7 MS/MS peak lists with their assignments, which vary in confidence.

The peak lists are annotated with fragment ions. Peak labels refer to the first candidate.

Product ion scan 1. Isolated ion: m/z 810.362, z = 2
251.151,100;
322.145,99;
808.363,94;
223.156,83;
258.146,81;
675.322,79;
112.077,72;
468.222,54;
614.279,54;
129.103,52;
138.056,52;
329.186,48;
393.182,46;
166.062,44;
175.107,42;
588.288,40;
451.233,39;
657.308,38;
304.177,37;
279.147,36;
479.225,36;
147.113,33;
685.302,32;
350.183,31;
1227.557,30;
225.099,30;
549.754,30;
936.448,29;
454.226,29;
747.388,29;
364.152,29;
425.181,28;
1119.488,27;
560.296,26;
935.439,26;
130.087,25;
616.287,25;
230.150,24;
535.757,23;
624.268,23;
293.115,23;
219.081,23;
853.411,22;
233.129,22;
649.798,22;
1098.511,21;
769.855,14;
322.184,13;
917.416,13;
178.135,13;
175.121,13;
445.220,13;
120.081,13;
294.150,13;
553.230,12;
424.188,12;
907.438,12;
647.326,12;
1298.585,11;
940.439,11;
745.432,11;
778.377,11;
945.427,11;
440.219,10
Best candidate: not identified
Measured neutral mass: 1618.709 Da

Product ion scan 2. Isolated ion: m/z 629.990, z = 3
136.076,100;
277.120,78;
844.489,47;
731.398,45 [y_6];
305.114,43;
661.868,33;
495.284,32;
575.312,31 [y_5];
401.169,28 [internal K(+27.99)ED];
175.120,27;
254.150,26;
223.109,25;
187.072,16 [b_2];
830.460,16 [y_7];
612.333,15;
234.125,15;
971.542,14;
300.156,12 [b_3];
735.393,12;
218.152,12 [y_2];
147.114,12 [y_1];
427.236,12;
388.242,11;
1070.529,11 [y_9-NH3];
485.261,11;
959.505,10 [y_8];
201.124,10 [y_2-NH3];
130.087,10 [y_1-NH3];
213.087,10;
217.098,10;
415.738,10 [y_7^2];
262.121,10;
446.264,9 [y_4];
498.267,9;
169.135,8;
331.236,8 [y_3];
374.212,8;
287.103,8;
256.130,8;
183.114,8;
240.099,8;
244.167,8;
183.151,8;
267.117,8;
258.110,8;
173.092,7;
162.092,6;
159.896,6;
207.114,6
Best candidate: EGIVTATEQEVK(+27.99)EDIAK [90%]
PTMs: formylation on K12
Theoretical neutral mass: 1886.9473 Da
Intensity explained: 27%
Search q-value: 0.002
Source protein: Heat shock protein 75 kDa, mitochondrial (TRAP1, Q12931)
Protein positions: 450-466
Measured neutral mass: 1886.948 Da

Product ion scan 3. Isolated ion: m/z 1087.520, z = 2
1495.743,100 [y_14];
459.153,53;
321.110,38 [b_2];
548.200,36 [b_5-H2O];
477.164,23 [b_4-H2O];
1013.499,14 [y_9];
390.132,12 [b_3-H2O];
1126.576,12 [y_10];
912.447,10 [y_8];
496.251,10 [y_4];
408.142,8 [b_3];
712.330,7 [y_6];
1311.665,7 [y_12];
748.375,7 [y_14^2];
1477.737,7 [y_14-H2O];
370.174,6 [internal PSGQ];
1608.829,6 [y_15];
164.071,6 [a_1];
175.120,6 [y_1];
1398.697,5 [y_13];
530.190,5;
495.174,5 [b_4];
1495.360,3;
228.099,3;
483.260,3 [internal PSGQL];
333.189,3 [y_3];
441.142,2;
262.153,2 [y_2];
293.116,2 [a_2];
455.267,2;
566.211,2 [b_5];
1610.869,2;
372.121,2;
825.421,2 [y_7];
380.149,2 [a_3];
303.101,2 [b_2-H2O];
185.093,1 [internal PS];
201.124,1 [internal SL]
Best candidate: (+27.99)-YESSALPSGQLTSLSEYASR [85%]
PTMs: formylation on the N-terminus
Theoretical neutral mass: 2173.0175 Da
Intensity explained: 83%
Source protein: Heat shock protein 75 kDa, mitochondrial (TRAP1, Q12931)
Protein positions: 470-489
Measured neutral mass: 2173.025 Da

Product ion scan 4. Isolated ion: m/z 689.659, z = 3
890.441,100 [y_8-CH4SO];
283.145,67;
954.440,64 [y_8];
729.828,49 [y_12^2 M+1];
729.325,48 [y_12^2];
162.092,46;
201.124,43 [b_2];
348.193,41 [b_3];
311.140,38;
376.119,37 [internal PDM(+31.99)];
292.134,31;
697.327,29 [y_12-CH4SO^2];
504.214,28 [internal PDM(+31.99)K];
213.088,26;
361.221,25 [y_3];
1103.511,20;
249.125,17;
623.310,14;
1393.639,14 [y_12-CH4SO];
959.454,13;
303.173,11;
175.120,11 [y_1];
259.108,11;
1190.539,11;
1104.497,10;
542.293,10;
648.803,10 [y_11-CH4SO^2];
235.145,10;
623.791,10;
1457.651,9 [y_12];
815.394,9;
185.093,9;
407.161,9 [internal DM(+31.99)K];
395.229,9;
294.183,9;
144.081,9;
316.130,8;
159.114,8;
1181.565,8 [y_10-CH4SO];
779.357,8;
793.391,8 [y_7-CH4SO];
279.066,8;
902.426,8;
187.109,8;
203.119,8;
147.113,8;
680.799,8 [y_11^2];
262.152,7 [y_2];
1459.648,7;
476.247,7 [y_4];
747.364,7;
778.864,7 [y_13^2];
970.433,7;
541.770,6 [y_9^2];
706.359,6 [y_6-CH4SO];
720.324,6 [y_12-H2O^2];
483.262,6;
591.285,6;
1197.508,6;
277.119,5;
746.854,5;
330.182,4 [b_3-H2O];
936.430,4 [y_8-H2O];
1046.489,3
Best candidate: SIFYVPDM(+31.99)KPSM(+15.99)FDVSR [85%]
PTMs: dioxidation on M8 and oxidation on M12
Theoretical neutral mass: 2065.9489 Da
Intensity explained: 54%
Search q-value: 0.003
Source protein: Heat shock protein 75 kDa, mitochondrial (TRAP1, Q12931)
Protein positions: 341-357
Measured neutral mass: 2065.955 Da

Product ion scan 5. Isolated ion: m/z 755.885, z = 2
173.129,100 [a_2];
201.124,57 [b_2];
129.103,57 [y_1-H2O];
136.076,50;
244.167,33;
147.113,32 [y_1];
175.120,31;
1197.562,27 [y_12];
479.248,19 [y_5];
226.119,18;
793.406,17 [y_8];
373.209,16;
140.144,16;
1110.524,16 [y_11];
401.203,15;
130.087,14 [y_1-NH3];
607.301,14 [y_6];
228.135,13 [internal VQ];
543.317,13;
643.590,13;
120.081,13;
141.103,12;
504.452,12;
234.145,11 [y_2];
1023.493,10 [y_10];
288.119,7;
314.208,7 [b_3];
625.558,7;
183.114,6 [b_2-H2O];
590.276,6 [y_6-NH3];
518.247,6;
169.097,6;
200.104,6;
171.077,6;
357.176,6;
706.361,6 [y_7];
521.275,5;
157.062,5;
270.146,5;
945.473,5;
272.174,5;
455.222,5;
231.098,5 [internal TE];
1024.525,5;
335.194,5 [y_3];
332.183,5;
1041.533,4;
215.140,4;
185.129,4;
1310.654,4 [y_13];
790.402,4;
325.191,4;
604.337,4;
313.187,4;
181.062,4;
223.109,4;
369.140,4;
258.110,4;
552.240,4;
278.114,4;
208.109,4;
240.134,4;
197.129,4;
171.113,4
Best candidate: SIISSTESVQGSTSK [99%]
PTMs: none
Theoretical neutral mass: 1509.7522 Da
Intensity explained: 52%
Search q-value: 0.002
Source protein: Heat shock protein 75 kDa, mitochondrial (TRAP1, Q12931)
Protein positions: 73-87
Measured neutral mass: 1509.755 Da

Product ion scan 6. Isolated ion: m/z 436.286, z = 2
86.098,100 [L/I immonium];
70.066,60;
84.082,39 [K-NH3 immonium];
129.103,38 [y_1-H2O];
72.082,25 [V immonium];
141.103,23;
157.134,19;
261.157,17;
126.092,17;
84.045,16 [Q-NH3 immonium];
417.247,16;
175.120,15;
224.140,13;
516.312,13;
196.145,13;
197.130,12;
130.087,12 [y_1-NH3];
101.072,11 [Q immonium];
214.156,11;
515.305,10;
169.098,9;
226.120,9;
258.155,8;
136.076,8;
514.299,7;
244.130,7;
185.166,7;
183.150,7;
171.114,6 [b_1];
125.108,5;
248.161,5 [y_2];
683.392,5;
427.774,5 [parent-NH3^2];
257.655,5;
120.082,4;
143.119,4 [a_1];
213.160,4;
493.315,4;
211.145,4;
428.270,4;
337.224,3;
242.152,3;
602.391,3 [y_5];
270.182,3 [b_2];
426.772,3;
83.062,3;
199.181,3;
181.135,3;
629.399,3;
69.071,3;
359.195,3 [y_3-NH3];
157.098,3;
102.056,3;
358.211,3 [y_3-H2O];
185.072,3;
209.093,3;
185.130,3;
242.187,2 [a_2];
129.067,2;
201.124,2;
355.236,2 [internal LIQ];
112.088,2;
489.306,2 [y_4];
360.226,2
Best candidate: (+42.01)-KVLIQTK [30%] / K(+42.01)VLIQTK [5%]
The peaks do not settle the modification site.
Measured neutral mass: 870.557 Da

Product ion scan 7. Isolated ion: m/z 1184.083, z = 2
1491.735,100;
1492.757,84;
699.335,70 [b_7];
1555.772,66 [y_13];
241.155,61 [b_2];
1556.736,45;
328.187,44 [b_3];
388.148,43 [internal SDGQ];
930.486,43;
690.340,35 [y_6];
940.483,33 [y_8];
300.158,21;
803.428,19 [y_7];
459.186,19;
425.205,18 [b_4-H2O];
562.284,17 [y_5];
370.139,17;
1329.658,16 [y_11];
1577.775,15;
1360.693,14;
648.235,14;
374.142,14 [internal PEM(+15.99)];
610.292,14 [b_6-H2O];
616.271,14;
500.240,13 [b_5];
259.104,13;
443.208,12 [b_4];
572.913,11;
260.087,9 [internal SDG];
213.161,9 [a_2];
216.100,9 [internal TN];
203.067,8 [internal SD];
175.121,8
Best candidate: (+27.99)-LVSDGQALPEM(+15.99)EIHLQTNAEK [90%]
PTMs: formylation on the N-terminus and oxidation on M11
Theoretical neutral mass: 2366.1424 Da
Intensity explained: 55%
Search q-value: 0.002
Source protein: Heat shock protein 75 kDa, mitochondrial (TRAP1, Q12931)
Protein positions: 131-151
Measured neutral mass: 2366.151 Da

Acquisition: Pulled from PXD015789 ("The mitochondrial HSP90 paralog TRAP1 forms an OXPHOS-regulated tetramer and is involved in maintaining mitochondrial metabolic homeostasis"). Species of origin: Homo sapiens. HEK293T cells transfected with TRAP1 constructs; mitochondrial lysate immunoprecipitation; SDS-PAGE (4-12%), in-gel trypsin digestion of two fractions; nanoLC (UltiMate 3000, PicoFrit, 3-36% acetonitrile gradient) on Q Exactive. Sample conditions: strain: HEK293T; material: mitochondrial lysate pull-down; treatment: bait: TRAP1 E115A/R402A (low ATPase). enzyme=trypsin. The peptide ions were fragmented by HCD; the mass spectrometer was Q Exactive.